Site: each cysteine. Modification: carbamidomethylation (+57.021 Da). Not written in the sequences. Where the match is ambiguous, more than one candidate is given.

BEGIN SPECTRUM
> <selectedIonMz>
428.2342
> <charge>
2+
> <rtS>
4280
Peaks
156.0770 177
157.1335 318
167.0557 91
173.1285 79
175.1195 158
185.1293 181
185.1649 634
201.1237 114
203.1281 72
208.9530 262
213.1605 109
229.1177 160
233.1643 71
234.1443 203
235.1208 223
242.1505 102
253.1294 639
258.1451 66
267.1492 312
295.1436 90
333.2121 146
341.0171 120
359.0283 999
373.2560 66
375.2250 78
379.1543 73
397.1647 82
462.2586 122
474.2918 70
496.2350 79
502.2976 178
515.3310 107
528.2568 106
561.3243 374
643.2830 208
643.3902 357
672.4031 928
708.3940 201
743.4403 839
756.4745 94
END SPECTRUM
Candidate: FFVEVSK, 0.99
Mods: none
Theoretical neutral mass: 854.4538 Da
Precursor error: +0.0 ppm
Explained intensity: 16%
Cleavages seen: 5 of 6
Order not fixed by the main ion series: S6-K7
Fragment assignments:
234.1443 → y2+
333.2121 → y3+
462.2586 → y4+
561.3243 → y5+
708.3940 → y6+
295.1436 → b2+
267.1492 → a2+
Probable co-eluting peptide: IAGLEVVR (2+, m/z 428.77): y1+ 175.1195, b2+ 185.1293, b3+ 242.1505, y3+ 373.2560, y4+ 502.2976, y6+ 672.4031, y7+ 743.4403

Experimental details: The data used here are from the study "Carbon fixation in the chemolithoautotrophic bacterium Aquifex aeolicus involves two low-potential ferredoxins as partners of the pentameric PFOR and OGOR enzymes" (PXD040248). Material from Aquifex aeolicus was analysed. Sample details: strain: VF5; material: cells; medium: SME mineral medium with thiosulfate under H2/CO2; time: late exponential phase; extract: total protein extract (5% SDS), S-Trap digestion. The protein sample was treated with trypsin for digestion. MS instrument: Q Exactive | fragmentation: HCD.